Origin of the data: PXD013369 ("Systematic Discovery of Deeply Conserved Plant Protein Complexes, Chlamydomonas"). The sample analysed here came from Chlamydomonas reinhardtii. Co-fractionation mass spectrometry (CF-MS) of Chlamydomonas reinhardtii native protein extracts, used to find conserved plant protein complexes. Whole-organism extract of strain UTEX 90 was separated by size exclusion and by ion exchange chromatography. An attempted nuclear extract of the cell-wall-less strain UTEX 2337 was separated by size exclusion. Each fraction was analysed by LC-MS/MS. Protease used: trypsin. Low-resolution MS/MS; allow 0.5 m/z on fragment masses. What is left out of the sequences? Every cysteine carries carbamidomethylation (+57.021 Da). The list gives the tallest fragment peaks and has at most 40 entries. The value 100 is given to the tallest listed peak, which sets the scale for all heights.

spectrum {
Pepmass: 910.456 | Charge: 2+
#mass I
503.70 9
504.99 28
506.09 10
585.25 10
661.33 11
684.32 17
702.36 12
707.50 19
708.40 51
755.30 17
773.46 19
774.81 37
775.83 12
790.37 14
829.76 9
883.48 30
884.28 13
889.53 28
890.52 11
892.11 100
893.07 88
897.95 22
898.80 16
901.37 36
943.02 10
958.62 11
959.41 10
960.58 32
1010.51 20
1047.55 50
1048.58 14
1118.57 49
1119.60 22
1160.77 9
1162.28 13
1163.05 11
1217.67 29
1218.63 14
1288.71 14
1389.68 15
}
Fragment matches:
585.25  b8-H2O
661.33  y7
684.32  b9-H2O
702.36  b9
755.30  b10-H2O
773.46  b10
774.81  y17^2
790.37  y8
889.53  y9
890.52  y9 iso1
901.37  parent-H2O^2
960.58  y10
1047.55  y11
1048.58  y11 iso1
1118.57  y12
1119.60  y12 iso1
1217.67  y13
1218.63  y13 iso1
1288.71  y14
1389.68  y15
Best candidate: SGGASATAVASAVEDAALSGK, confident, 99%
Elemental formula: C74H126N22O31
Monoisotopic mass: 1818.8959 Da
Share of listed intensity explained: 48%
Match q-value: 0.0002
Protein match: Pyrrolo-quinoline quinone repeat domain-containing protein (CHLRE_01g017600v5, A0A2K3E5U2)
Protein positions: 997-1017